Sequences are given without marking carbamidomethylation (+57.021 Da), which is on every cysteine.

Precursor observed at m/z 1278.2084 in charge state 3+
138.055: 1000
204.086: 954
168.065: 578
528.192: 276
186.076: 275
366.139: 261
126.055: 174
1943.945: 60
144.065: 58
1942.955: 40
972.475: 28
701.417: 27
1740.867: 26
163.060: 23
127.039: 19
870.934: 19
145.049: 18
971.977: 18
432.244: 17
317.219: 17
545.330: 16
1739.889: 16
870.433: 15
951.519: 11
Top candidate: VISNNCTSYGVLDIGK, glycosylated (about 2093 Da of glycan, composition uncertain) (0.90)
Assignments: HexNAc fragment = 138.055 | HexNAc fragment = 144.065 | HexNAc-2H2O = 168.065 | HexNAc-H2O = 186.076 | HexNAc = 204.086 | y3+ = 317.219 | HexHexNAc = 366.139 | y4+ = 432.244 | Hex2HexNAc = 528.192 | y5+ = 545.330 | y7+ = 701.417 | Y0++ = 870.433 | Y0++ isotope = 870.934 | y9+ = 951.519 | Y1++ = 971.977 | Y1++ isotope = 972.475 | Y0+ = 1739.889 | Y1+ = 1942.955 | Y1+ isotope = 1943.945

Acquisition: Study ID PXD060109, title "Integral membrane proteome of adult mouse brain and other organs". Origin (species): Mus musculus. Sample details: genotype: wild type; material: lung; extract: integral membrane fraction (carbonate-extracted); time: adult. The protease here was trypsin.